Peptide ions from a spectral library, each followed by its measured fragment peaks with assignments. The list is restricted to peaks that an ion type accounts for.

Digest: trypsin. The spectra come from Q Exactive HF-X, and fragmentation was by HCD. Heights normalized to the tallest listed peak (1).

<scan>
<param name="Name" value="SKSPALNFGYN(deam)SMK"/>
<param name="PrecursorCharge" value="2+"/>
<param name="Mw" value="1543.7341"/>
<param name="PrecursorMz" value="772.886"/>
<MZ>1329.634 1242.599 1074.510 961.419 763.884 700.307 621.801 480.215 365.190 303.170 285.160 216.137 147.115 129.104</MZ>
<RelativeIntensity>0.245 0.474 0.141 0.214 0.158 0.165 0.213 0.168 0.227 0.387 0.190 0.728 0.277 1.000</RelativeIntensity>
<assignment>"y12" "y11" "y9" "y8" "p-18^2" "y6" "y11^2" "y4" "y3" "b3" "b3-18" "b2" "y1" "y1-18"</assignment>
</scan>
Estimated confidence: high

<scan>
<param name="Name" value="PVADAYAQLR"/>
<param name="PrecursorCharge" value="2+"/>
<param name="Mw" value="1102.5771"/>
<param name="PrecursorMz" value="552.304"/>
<MZ>1006.544 907.475 836.437 721.409 650.369 487.304 383.197 288.208 268.169 197.131 175.121 171.115 169.136 136.077</MZ>
<RelativeIntensity>0.215 0.896 0.250 0.305 0.149 0.088 0.087 0.029 0.104 0.411 0.112 0.032 1.000 0.147</RelativeIntensity>
<assignment>"y9" "y8" "y7" "y6" "y5" "y4" "b4" "y2" "b3" "b2" "y1" "int. VA" "a2" "imm(Y)"</assignment>
</scan>
Estimated confidence: high

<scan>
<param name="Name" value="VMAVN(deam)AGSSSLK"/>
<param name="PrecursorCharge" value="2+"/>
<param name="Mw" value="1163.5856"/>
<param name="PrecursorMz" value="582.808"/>
<MZ>1065.536 934.498 863.460 764.388 649.359 578.322 302.157 244.096 231.119 216.101 203.124 171.115 147.115 143.120 130.088 129.104 104.054</MZ>
<RelativeIntensity>0.084 0.570 0.333 0.878 0.320 0.220 0.695 0.199 0.859 0.115 1.000 0.115 0.210 0.248 0.104 0.229 0.144</RelativeIntensity>
<assignment>"y11" "y10" "y9" "y8" "y7" "y6" "b3" "int. N(deam)AG" "b2" "int. AGS" "a2" "int. AV" "y1" "int. AV-28" "y1-17" "y1-18" "imm(M)"</assignment>
</scan>
Estimated confidence: high